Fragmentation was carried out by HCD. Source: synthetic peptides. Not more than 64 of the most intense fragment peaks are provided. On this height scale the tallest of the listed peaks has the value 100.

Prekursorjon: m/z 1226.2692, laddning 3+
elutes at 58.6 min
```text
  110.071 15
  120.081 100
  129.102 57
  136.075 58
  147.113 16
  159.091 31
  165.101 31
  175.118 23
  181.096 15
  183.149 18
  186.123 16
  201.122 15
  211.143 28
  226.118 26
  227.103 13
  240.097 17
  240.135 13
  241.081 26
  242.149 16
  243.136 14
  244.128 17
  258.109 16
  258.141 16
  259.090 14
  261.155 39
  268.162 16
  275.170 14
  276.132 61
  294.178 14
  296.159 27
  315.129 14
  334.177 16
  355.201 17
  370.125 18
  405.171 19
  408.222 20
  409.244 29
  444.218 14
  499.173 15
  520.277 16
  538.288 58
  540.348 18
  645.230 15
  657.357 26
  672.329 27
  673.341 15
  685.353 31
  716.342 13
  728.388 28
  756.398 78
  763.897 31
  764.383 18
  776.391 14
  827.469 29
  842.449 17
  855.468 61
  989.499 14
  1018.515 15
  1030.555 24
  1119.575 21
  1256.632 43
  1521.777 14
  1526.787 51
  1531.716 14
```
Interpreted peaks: y1 at 147.113, y2 at 261.155, y3 at 408.222, y5 at 672.329, y7 at 842.449, y8 at 989.499, y13 at 1526.787, y13++ at 763.897, b2 at 276.132, b3 at 405.171, y1-H2O at 129.102, y2-NH3 at 244.128, internal PPT at 296.159, internal AVY at 334.177, internal LPPT at 409.244, internal PPTLE at 538.288, internal PPTLEF at 685.353, imm(F) at 120.081, imm(Y) at 136.075, imm(W) at 159.091
Best candidate: FQEEEEWNDQKQIAVYLPPTLEFAVYTFNK 90%
Molecular formula: C172H246N38O52 | Monoisotopic mass: 3675.7773 Da | Share of listed intensity explained: 44% | Backbone bonds with an ion: 9 of 29 | Neutral mass: 3675.786 Da | Order not shown by the fragments: F1-Q2, E4-L17, P18-E22, A24-V25, Y26-T27